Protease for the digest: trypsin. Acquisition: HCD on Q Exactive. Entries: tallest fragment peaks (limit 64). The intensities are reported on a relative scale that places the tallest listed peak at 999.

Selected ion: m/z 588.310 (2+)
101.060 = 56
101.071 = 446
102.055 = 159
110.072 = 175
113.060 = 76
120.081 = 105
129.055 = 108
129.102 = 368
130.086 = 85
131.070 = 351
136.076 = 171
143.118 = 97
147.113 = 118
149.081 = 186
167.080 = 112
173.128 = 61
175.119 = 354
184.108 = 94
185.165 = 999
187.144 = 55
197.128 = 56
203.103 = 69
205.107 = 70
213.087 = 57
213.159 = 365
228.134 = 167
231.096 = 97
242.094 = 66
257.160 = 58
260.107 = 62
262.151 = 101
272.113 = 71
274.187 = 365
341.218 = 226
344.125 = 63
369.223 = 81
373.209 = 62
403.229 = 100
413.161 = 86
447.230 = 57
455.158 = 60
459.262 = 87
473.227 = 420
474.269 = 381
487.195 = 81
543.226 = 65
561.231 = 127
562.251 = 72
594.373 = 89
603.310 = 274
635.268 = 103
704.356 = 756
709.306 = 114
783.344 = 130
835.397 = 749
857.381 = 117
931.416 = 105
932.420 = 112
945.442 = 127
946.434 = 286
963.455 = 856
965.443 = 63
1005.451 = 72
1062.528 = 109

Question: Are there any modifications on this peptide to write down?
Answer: Negative.

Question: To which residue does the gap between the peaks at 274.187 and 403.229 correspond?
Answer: Delta = 129.042; match: glutamate (E) (residue mass 129.043).

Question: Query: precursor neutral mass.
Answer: Using (m/z − 1.00728) × 2, the mass is 1174.605 Da.

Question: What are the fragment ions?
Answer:
* 175.12 = y1
* 274.19 = y2
* 403.23 = y3
* 474.27 = y4
* 603.31 = y5
* 704.36 = y6
* 835.40 = y7
* 963.46 = y8
* 1062.53 = y9
* 213.16 = b2
* 341.22 = b3
* 257.16 = y2-NH3
* 945.44 = y8-H2O
* 946.43 = y8-NH3
* 473.23 = y8-H2O^2+
* 185.17 = a2
* 203.10 = internal-TE-CO
* 213.09 = internal-TE-H2O
* 228.13 = internal-VQ
* 231.10 = internal-TE
* 260.11 = internal-QM
* 101.07 = Imm-Q
* 102.06 = Imm-E

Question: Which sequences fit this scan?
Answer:
#1 IVQMTEAEVR (0.99)

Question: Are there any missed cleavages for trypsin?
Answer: The peptide contains none.

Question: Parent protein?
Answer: Serine/threonine-protein phosphatase PP1-beta catalytic subunit (PPP1CB, P62140), residues 26 to 35.

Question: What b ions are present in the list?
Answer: b2 and b3.